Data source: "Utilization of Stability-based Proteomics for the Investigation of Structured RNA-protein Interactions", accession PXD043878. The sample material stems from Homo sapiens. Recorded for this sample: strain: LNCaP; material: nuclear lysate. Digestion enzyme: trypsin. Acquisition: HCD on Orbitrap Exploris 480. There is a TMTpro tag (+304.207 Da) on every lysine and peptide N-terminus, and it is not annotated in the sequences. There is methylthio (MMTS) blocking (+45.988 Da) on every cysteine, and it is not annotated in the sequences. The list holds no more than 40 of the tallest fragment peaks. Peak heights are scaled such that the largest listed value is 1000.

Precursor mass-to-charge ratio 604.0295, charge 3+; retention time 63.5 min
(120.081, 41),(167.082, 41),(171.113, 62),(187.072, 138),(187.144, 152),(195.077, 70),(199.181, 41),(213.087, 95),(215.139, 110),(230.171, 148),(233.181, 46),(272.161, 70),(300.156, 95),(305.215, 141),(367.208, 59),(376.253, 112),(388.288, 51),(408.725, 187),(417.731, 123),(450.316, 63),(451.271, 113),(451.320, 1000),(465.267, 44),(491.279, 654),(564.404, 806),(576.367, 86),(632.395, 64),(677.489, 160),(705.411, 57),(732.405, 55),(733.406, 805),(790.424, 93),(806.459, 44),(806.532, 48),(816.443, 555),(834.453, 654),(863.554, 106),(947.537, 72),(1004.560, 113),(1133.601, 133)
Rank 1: ADIETIGEILK - 99%
Theoretical neutral mass: 1809.0745 Da | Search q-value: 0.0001 | From protein: Heterogeneous nuclear ribonucleoprotein K (HNRNPK, P61978) | Protein's organism: Homo sapiens | Precursor neutral mass: 1809.067 Da | Cleavage: one end was not made by the enzyme | Residues whose order the peaks leave open: I3-E4
Peak identities: 451.320 [y1], 564.404 [y2], 733.406 [b4], 491.279 [b2], 834.453 [b5], 816.443 [b5-18], 677.489 [y3], 187.144 [int TI-28], 305.215 [tag ion], 187.072 [int GE], 1133.601 [b8], 1004.560 [b7], 376.253 [b1], 215.139 [int TI], 863.554 [y5], 300.156 [int IGE], 576.367 [a3], 947.537 [b6], 272.161 [int TIG], 171.113 [int IG], 705.411 [a4], 806.532 [y4], 806.459 [a5]